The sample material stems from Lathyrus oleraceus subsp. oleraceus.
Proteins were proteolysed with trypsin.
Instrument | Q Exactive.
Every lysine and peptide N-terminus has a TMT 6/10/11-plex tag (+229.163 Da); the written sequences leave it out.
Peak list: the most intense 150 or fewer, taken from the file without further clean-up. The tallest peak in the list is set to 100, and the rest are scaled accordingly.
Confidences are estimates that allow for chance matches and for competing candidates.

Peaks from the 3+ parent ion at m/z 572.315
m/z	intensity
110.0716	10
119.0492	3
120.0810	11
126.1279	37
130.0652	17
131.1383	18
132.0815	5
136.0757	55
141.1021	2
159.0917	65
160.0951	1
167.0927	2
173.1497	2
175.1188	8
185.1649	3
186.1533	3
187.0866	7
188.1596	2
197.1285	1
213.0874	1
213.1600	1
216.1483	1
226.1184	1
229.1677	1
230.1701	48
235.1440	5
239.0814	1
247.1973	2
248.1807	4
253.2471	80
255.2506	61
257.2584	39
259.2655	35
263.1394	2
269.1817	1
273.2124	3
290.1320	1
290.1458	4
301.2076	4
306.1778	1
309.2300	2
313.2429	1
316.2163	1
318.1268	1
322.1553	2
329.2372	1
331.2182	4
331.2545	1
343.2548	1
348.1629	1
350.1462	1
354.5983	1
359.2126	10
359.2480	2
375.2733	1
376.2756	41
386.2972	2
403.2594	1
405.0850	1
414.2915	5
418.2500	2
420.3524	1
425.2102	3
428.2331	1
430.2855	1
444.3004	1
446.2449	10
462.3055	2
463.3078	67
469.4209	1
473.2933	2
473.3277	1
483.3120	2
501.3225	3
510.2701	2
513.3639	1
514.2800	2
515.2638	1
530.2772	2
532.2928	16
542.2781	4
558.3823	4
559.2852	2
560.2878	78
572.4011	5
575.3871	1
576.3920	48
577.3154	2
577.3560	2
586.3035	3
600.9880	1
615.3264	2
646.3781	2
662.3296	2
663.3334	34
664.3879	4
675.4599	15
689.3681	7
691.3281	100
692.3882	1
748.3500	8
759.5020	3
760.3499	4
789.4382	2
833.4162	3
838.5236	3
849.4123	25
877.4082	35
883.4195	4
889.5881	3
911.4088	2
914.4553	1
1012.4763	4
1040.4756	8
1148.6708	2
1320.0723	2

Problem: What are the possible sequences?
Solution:
1) ESNMWYVLSK - high, 99%

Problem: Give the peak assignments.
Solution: 126.1279 (reporter), 131.1383 (reporter), 136.0757 (Imm-Y), 159.0917 (Imm-W), 160.0951 (Imm-W isotope), 185.1649 (int VL-28), 213.1600 (int VL), 230.1701 (intact tag), 235.1440 (int YV-28), 263.1394 (int YV), 290.1320 (int MW-28), 318.1268 (int MW), 331.2182 (a1), 359.2126 (b1), 359.2480 (y1-17), 376.2756 (y1), 418.2500 (a2), 428.2331 (b2-18), 446.2449 (b2), 463.3078 (y2), 532.2928 (a3), 542.2781 (b3-18), 558.3823 (y3-18), 560.2878 (b3), 576.3920 (y3), 663.3334 (a4), 675.4599 (y4), 691.3281 (b4), 838.5236 (y5), 849.4123 (a5), 877.4082 (b5), 1012.4763 (a6), 1040.4756 (b6)

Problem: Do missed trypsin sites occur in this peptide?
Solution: There are none.

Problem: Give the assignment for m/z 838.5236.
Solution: m/z 838.5236: y5, the last 5 residues (YVLSK), charge 1+.